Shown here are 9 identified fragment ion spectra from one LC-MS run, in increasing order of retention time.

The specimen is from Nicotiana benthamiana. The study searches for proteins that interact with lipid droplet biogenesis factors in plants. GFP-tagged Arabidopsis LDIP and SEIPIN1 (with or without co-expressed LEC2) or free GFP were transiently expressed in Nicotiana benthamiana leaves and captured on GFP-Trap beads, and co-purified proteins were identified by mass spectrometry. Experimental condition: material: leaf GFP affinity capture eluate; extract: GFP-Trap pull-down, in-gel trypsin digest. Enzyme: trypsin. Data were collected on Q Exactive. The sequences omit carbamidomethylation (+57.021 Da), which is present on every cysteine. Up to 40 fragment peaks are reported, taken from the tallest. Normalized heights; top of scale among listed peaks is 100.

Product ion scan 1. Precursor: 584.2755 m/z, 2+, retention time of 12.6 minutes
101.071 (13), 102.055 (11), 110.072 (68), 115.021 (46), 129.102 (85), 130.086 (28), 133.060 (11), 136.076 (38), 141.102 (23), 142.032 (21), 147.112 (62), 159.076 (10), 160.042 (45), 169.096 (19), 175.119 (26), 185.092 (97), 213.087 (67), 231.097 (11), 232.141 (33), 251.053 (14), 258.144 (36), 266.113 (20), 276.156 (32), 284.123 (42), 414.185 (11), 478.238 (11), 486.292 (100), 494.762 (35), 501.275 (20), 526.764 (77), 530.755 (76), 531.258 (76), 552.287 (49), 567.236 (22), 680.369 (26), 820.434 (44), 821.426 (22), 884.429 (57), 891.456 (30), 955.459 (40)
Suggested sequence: DPAGM[Oxidation]GHPLEK
Match confidence: near certain
Runners-up: nothing close
Mods: oxidation on M5
Backbone bonds with an ion: 7 of 10
Fragment annotation:
imm. E	102.06
imm. H	110.07
y(1)-H2O	129.10
y(1)-NH3	130.09
internal PA-CO	141.10
y(1)	147.11
internal PA	169.10
a(2)	185.09
b(2)	213.09
y(2)-H2O	258.14
b(3)-H2O	266.11
y(2)	276.16
b(3)	284.12
y(9)++	478.24
y(4)	486.29
y(10)-CH4SO++	494.76
y(10)++	526.76
internal PAGM[Oxidation]GH	567.24
y(6)	680.37
y(8)-CH4SO	820.43
y(8)	884.43
y(9)	955.46

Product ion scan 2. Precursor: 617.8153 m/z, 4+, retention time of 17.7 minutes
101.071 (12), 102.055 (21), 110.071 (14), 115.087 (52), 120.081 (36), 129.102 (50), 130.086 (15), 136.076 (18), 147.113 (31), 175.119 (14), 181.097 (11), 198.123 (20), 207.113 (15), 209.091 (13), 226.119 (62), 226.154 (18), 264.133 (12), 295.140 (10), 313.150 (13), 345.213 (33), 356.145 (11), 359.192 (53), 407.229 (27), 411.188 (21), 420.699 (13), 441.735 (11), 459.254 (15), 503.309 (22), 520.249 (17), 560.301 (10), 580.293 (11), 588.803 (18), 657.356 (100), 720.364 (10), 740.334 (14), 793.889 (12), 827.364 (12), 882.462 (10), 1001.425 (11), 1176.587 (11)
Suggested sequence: KPEEPKPQNQPPSEPQPTNPTK
Match confidence: very likely
Runners-up: nothing close
Mods: none
Backbone bonds with an ion: 8 of 21
Fragment annotation:
imm. Q	101.07
imm. E	102.06
y(1)-H2O	129.10
y(1)-NH3	130.09
y(1)	147.11
b(2)	226.15
internal PTN-H2O	295.14
internal PTN	313.15
y(3)	345.21
internal PEE	356.15
internal PPSE	411.19
y(8)++	441.74
y(4)	459.25
y(5)	560.30
b(10)-NH3++	580.29
b(10)++	588.80
y(6)	657.36
b(13)-H2O++	720.36
b(14)++	793.89
y(8)	882.46
b(10)	1176.59

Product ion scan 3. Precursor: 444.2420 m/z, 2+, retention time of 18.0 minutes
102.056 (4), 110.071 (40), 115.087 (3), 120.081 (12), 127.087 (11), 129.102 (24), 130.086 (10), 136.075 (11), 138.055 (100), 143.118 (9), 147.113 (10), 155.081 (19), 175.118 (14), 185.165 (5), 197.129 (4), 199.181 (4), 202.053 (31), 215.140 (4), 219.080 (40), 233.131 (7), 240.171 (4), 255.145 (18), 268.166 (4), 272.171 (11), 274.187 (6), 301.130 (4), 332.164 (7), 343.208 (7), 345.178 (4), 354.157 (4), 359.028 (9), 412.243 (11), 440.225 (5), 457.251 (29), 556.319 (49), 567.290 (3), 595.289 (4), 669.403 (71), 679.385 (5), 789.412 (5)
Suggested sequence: AM[Oxidation]IVNAPR
Match confidence: near certain
Runners-up: nothing close
Mods: oxidation on M2
Backbone bonds with an ion: 6 of 7
Fragment annotation:
b(2)-CH4SO	155.08
y(1)	175.12
b(2)	219.08
y(2)-NH3	255.15
b(3)-CH4SO	268.17
y(2)	272.17
b(3)	332.16
y(3)	343.21
p-CH4SO++	412.24
y(4)-NH3	440.23
y(4)	457.25
y(5)	556.32
y(6)	669.40

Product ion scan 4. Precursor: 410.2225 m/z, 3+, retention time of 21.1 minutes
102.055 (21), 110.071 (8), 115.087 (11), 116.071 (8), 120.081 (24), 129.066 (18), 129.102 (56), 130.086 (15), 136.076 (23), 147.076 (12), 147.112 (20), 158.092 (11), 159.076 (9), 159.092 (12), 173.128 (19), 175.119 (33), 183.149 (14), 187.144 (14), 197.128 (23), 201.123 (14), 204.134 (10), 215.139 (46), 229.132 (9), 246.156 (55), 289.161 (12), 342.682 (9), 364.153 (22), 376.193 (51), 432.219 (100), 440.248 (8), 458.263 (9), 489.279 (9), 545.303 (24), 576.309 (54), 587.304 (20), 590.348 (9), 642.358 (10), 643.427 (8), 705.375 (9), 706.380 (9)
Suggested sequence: TDKIEPLGEAR
Match confidence: near certain
Runners-up: nothing close
Mods: none
Backbone bonds with an ion: 6 of 10
Fragment annotation:
imm. E	102.06
y(1)-NH3	158.09
y(1)	175.12
y(2)-NH3	229.13
y(2)	246.16
b(6)++	342.68
y(4)	432.22
b(4)-H2O	440.25
b(4)	458.26
y(5)	545.30
b(5)	587.30
y(6)	642.36

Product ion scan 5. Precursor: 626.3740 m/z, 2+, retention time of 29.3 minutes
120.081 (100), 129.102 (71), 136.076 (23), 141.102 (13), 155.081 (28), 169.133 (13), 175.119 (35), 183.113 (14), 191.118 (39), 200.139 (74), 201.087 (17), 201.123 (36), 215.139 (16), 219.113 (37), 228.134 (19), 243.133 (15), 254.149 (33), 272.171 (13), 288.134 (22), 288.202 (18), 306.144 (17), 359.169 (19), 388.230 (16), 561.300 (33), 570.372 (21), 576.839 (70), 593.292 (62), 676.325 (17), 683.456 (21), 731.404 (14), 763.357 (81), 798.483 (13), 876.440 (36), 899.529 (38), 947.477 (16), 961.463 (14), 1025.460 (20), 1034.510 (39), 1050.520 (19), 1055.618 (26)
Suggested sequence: VPGVTDIGLKPR
Match confidence: near certain
Runners-up: nothing close
Mods: none
Backbone bonds with an ion: 9 of 11
Fragment annotation:
a(2)	169.13
y(1)	175.12
b(3)	254.15
y(2)	272.17
y(5)	570.37
y(11)++	576.84
y(6)	683.46
y(7)	798.48
y(8)	899.53
y(10)	1055.62
Apparently also in the isolation window: FASAISDSGEIR [z=2] - b(2) 219.11, y(2) 288.20, b(3) 306.14, y(5) 561.30, y(6) 676.33, y(7) 763.36, y(8) 876.44, y(9) 947.48, y(10) 1034.51

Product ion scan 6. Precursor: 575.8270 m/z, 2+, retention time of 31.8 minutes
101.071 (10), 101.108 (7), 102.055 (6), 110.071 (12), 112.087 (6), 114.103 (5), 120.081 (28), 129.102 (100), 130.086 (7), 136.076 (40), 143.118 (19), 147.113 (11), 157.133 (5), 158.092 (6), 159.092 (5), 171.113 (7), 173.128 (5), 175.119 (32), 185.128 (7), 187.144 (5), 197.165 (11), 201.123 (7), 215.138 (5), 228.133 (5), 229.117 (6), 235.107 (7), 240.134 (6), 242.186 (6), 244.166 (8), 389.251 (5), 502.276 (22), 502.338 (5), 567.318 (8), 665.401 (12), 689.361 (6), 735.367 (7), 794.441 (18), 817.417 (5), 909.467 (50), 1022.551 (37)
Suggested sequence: KLDEYLLTR
Match confidence: near certain
Runners-up: nothing close
Mods: none
Backbone bonds with an ion: 7 of 8
Fragment annotation:
a(1)	101.11
imm. E	102.06
imm. R-NH3	112.09
imm. Y	136.08
y(1)-NH3	158.09
y(1)	175.12
internal LT-CO	187.14
internal LD-CO	201.12
internal LT	215.14
internal LD	229.12
b(2)	242.19
y(3)	389.25
y(4)	502.34
p-NH3++	567.32
y(5)	665.40
y(6)	794.44
y(7)	909.47
y(8)	1022.55

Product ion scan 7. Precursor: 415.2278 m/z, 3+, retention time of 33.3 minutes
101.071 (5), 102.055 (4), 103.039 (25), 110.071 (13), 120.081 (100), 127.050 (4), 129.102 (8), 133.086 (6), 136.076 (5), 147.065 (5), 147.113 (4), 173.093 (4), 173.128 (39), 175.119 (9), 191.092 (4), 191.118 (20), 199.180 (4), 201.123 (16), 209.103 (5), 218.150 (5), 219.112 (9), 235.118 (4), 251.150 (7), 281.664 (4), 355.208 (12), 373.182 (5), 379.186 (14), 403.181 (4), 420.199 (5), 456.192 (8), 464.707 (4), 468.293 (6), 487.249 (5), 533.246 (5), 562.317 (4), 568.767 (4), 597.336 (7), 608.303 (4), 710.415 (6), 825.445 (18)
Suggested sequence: FATVDLELHAK
Match confidence: near certain
Runners-up: nothing close
Mods: none
Backbone bonds with an ion: 8 of 10
Fragment annotation:
imm. E	102.06
imm. H	110.07
imm. F	120.08
y(1)-H2O	129.10
y(1)	147.11
internal AT	173.09
a(2)	191.12
y(2)-NH3	201.12
internal HA	209.10
y(2)	218.15
b(2)	219.11
internal LH	251.15
y(3)	355.21
y(4)	468.29
y(5)	597.34
y(6)	710.42
y(7)	825.45

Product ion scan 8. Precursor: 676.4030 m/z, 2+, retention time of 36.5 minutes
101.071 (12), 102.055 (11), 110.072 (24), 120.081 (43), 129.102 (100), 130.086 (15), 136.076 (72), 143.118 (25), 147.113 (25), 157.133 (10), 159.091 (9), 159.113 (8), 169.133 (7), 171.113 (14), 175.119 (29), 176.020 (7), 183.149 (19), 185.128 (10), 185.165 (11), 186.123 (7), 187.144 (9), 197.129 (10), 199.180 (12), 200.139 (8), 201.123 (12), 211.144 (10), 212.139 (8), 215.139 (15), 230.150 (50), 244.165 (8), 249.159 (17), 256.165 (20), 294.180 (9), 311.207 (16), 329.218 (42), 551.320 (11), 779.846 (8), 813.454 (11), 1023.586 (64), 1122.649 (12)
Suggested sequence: TKVPIYVTGFVK
Match confidence: very likely
Runners-up: nothing close
Mods: none
Backbone bonds with an ion: 5 of 11
Fragment annotation:
imm. F	120.08
y(1)-H2O	129.10
y(1)-NH3	130.09
imm. Y	136.08
y(1)	147.11
internal VP-CO	169.13
internal PI-CO	183.15
internal VP	197.13
internal VT	201.12
internal PI	211.14
b(2)-H2O	212.14
b(2)	230.15
b(3)-H2O	311.21
b(3)	329.22
y(5)	551.32
y(7)	813.45
y(9)	1023.59
y(10)	1122.65

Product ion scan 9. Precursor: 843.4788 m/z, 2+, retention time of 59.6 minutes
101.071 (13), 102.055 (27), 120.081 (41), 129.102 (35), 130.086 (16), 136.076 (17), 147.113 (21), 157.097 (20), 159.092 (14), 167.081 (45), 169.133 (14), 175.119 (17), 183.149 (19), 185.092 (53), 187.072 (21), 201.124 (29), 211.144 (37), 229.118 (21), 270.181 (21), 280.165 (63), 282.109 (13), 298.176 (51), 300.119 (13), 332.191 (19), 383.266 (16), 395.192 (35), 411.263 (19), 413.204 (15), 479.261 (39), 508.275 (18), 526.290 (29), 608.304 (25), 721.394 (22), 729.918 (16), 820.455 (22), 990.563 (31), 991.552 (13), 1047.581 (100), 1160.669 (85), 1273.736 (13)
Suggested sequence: IDPSILGGLVIEFGQK
Match confidence: near certain
Runners-up: nothing close
Mods: none
Backbone bonds with an ion: 11 of 15
Fragment annotation:
imm. Q	101.07
imm. E	102.06
imm. F	120.08
y(1)-H2O	129.10
y(1)-NH3	130.09
y(1)	147.11
internal PS-CO	157.10
internal PS-H2O	167.08
internal PS	185.09
a(2)	201.12
b(2)	229.12
internal GLV	270.18
internal DPS-H2O	282.11
a(3)	298.18
internal DPS	300.12
y(3)	332.19
internal GLVI	383.27
b(4)-H2O	395.19
internal PSIL	411.26
b(4)	413.20
y(4)	479.26
b(5)-H2O	508.28
b(5)	526.29
y(5)	608.30
y(6)	721.39
y(7)	820.46
y(9)	990.56
y(10)	1047.58
y(11)	1160.67
y(12)	1273.74